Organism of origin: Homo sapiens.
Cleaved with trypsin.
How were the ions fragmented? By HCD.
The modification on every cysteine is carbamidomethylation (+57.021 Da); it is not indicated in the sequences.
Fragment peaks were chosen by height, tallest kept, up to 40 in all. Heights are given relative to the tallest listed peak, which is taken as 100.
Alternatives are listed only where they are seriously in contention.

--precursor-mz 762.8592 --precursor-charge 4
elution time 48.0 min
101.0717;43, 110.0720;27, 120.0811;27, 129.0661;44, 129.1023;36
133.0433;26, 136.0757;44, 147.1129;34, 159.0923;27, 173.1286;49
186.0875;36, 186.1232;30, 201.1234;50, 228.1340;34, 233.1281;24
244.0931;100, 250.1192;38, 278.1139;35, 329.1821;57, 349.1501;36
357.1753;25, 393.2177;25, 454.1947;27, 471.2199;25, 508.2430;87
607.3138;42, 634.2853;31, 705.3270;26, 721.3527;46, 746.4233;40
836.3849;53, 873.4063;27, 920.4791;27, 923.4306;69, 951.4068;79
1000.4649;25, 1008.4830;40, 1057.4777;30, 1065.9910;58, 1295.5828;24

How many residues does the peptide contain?
It contains 28 residues.

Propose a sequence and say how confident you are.
1. GADINYANVDGLTALHQACIDDNVDM[+15.9949]VK, secure, 99%

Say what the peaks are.
a2	101.0717
immonium H	110.0720
b2	129.0661
y1-H2O	129.1023
immonium C(cam)	133.0433
immonium Y	136.0757
y1	147.1129
internal AN	186.0875
internal IN	228.1340
b3	244.0931
internal NY-CO	250.1192
internal NY	278.1139
a4	329.1821
internal NYA	349.1501
b4	357.1753
y3	393.2177
b5-NH3	454.1947
b5	471.2199
y4	508.2430
y5	607.3138
b6	634.2853
b7	705.3270
y6	721.3527
y7	836.3849
y16 2+	923.4306
y8	951.4068
y18 2+	1008.4830
y19-NH3 2+	1057.4777
y19 2+	1065.9910